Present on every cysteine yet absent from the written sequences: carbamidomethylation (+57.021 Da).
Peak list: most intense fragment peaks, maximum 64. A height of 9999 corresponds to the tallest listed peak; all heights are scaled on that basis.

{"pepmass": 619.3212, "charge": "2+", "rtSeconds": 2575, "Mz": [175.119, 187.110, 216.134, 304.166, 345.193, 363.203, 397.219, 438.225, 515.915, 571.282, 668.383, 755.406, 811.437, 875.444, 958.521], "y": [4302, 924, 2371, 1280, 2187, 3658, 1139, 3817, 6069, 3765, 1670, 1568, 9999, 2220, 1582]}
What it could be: {"SKFPM(ox)TVQGAR": "90%"}
Share of listed intensity explained: 61%
Cleavages seen: 3 of 10
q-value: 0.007
Source protein: Transcription elongation factor GreA (greA, Q9HV46)
Location: 2-12
Observed mass: 1236.628 Da
Identified fragments: 175.119 (y1); 216.134 (b2); 345.193 (b3-H2O); 363.203 (b3); 438.225 (y8++); 811.437 (y8-CH4SO); 875.444 (y8)

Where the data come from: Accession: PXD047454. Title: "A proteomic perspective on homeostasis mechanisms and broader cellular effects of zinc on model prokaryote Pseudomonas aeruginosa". Organism: Pseudomonas aeruginosa PAO1. Cell pellets lysed in HEPES/SDS, benzonase, DTT/iodoacetamide, magnetic bead (SP3-like) clean-up, trypsin digestion; C18 nanoLC 240-min gradient on Q Exactive, DDA top10 and DIA 24 m/z windows. Recorded for this sample: material: cells; medium: M9 minimal medium; time: 16 h (mid-log phase). Proteins were cut into peptides with trypsin. The peptides were measured on Q Exactive.